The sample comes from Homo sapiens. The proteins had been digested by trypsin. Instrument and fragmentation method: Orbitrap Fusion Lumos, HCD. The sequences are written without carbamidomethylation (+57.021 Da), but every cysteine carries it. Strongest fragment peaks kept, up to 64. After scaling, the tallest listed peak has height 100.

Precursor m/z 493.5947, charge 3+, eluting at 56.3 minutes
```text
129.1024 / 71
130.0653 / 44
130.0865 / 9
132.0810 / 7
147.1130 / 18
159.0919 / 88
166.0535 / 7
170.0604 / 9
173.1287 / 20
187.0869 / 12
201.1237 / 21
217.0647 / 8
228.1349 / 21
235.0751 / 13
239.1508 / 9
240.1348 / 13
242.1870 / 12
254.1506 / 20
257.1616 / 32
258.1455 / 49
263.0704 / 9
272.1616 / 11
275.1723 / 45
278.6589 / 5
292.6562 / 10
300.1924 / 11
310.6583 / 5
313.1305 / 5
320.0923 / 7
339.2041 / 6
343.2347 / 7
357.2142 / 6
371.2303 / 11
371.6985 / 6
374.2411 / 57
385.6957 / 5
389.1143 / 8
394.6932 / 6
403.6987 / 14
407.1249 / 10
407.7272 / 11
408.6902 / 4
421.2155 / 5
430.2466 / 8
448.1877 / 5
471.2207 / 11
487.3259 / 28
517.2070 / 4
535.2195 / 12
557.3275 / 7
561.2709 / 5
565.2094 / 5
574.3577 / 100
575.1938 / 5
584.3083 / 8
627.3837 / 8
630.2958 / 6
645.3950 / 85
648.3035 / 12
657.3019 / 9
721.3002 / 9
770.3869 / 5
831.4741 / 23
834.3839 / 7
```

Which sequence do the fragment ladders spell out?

Precursor: m/z 493.5947; charge: 3+; neutral mass: 1477.762 Da.

y series, C-terminal end first, starting from the mass of water plus a proton (19.018):
y1 147.1130: +128.0952 = K
y2 275.1723: +128.0593 = Q
y3 374.2411: +99.0688 = V
y4 487.3259: +113.0848 = L/I
y5 574.3577: +87.0318 = S
y6 645.3950: +71.0373 = A
y7 831.4741: +186.0791 = W
Subtract the last y ion from the whole peptide (MH+): 647.30 = a gap of unknown composition

With a proton (1.007) as the starting point, the b ladder from the N-terminus reads:
b2 242.1870: +241.1797 = a gap that could be K + L/I
b3 357.2142: +115.0272 = a gap consistent with D
b5 561.2709: +204.0567 = a gap that could be G + M(+15.99)
b6 648.3035: +87.0326 = S
b7 834.3839: +186.0804 = W

So far the sequence reads [241.1797 Da][115.0272 Da][204.0567 Da]SWASLVQK, with masses in place of the unread parts. Each L may be isoleucine.

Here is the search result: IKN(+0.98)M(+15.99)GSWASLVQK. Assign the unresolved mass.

IK weighs 241.179, for the gap of 241.1797.
N(+0.98) weighs 115.027, for the gap of 115.0272.
M(+15.99)G weighs 204.057, for the gap of 204.0567.
The peptide's calculated mass is 1477.760 Da.

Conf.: 98%
Identified fragments: 129.1024 (y1-18); 130.0865 (y1-17); 147.1130 (y1); 159.0919 (Imm-W); 173.1287 (SL-28 internal); 201.1237 (SL internal); 228.1349 (VQ internal); 235.0751 (N(+0.98)M(+15.99)-28 internal); 242.1870 (b2); 254.1506 (ASL-18 internal); 257.1616 (y2-18); 258.1455 (y2-17); 263.0704 (N(+0.98)M(+15.99) internal); 272.1616 (ASL internal); 275.1723 (y2); 300.1924 (SLV internal); 320.0923 (N(+0.98)M(+15.99)G internal); 339.2041 (b3-18); 357.2142 (b3); 371.2303 (ASLV internal); 374.2411 (y3); 407.1249 (N(+0.98)M(+15.99)GS internal); 407.7272 (y7-17^2); 408.6902 (b7-18^2); 448.1877 (KN(+0.98)M(+15.99)G internal); 487.3259 (y4); 557.3275 (y5-17); 561.2709 (b5); 574.3577 (y5); 584.3083 (b6-64); 627.3837 (y6-18); 630.2958 (b6-18); 645.3950 (y6); 648.3035 (b6); 770.3869 (b7-64); 831.4741 (y7); 834.3839 (b7)